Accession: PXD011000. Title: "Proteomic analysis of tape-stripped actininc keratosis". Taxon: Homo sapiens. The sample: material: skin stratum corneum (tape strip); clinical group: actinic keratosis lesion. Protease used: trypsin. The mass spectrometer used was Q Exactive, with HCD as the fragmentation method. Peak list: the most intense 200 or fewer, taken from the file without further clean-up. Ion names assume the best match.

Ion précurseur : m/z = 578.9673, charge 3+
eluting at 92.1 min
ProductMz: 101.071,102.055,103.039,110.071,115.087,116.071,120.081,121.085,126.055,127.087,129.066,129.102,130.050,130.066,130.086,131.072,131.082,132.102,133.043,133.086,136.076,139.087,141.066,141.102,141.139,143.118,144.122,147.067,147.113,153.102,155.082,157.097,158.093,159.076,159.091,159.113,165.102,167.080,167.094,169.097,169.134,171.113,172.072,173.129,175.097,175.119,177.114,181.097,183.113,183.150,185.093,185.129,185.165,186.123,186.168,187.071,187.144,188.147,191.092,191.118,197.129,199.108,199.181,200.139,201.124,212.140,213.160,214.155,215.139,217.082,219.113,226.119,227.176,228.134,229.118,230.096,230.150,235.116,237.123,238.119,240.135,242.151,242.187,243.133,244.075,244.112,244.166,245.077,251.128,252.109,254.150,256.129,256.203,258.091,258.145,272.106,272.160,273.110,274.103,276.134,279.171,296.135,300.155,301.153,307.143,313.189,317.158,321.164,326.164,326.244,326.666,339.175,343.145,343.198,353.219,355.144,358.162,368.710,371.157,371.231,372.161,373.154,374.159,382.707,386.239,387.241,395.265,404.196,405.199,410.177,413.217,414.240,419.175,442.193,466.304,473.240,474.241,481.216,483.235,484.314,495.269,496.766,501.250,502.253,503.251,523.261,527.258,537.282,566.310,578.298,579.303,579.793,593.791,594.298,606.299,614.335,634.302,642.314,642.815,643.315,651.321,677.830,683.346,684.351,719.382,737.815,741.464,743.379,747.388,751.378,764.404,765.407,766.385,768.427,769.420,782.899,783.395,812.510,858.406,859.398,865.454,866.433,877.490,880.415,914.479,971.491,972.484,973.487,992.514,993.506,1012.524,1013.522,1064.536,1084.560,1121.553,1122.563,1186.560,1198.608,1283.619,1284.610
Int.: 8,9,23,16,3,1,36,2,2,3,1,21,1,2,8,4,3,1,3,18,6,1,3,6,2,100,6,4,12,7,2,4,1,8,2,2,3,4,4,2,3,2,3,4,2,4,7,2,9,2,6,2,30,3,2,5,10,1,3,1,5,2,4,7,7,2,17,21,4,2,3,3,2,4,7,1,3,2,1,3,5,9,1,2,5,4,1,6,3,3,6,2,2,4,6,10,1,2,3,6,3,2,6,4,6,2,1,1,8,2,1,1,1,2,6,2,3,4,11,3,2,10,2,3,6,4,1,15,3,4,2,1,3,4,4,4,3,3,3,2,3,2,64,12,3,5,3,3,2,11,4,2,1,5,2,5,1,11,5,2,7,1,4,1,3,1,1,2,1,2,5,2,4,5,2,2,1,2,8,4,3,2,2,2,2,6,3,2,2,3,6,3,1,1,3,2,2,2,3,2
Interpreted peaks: y1 +K (147.11); y2 +C[Carbamidomethyl] (307.14); y3 +P (404.20); y4 +P (501.25); y4++ (251.13); y5 +L (614.34); y6 +E (743.38); y7 +D (858.41); y8 +I (971.49); y9 +I (1084.56); y10 +N (1198.61); y14++ (782.90); b1 +[Carbamidomethyl]-I (171.11); b2 +A (242.15); b3 +T (343.20); b5 +GH (537.28); b6 +N (651.32); b6++ (326.16); b7 +I (764.40); b7++ (382.71); b8 +I (877.49); b9 +D (992.51); b9++ (496.77); b10 +E (1121.55); y1-H2O (129.10); y1-NH3 (130.09); b6-NH3 (634.30); b6-H2O++ (317.16); a1 (143.12); a2 (214.16); int(TGH) (296.14); int(PPC[Carbamidomethyl]) (355.14); int(IDE) (358.16); int(TGHN) (410.18); E immonium (102.06); H immonium (110.07); C(cam) immonium (133.04); a1 isotope (144.12); b6++ isotope (326.67); y3 isotope (405.20); y4 isotope (502.25); b7 isotope (765.41); y14++ isotope (783.40); b10 isotope (1122.56)
Best hit: [Carbamidomethyl]-IATGHNIIDELPPC[Carbamidomethyl]K
Estimated probability: 70%